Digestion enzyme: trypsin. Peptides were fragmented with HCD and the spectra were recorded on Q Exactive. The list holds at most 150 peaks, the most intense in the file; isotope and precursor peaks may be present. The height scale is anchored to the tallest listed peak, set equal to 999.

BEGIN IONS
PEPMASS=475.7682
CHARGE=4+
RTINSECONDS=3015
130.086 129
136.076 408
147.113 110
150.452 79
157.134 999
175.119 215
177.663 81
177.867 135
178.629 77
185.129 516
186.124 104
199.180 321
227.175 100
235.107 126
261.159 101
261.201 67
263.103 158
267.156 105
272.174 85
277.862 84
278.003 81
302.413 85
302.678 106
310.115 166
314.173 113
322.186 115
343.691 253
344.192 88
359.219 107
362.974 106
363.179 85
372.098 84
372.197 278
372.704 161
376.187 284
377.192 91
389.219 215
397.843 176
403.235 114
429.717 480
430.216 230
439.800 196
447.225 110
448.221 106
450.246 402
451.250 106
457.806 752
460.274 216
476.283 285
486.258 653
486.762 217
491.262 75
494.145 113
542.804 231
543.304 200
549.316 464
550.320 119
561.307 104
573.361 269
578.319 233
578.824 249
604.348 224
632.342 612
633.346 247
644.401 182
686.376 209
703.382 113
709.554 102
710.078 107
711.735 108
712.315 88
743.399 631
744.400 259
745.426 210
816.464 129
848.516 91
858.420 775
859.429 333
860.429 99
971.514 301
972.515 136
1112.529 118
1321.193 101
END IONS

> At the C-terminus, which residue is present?
Arginine (R)

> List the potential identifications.
GKDFLALALLDGHVQFR [firm]

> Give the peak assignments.
175.119: y1, 322.186: y2, 450.246: y3, 549.316: y4, 686.376: y5, 343.691: y5++, 743.399: y6, 372.197: y6++, 858.420: y7, 429.717: y7++, 971.514: y8, 486.258: y8++, 542.804: y9++, 578.319: y10++, 186.124: b2, 448.221: b4, 561.307: b5, 632.342: b6, 745.426: b7, 816.464: b8, 604.348: a6, 157.134: int(LA-CO), 185.129: int(LA), 199.180: int(LL-CO), 227.175: int(LL), 235.107: int(DF-CO), 261.159: int(FL), 263.103: int(DF), 310.115: int(DGH), 376.187: int(DFL), 447.225: int(DFLA), 344.192: y5++ 13C, 377.192: int(DFL) 13C, 430.216: y7++ 13C, 451.250: y3 13C, 486.762: y8++ 13C, 543.304: y9++ 13C, 550.320: y4 13C, 578.824: y10++ 13C, 633.346: b6 13C, 744.400: y6 13C, 859.429: y7 13C, 860.429: y7 13C2, 972.515: y8 13C

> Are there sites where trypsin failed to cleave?
Cleavage was missed after K2, for a total of 1.

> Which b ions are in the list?
b2, b4, b5, b6, b7 and b8.

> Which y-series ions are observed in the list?
y1, y2, y3, y4, y5, y6, y7, y8, y9 and y10.

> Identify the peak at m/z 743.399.
The peak at m/z 743.399 is assigned to y6, which represents the last 6 residues (GHVQFR), charge 1+.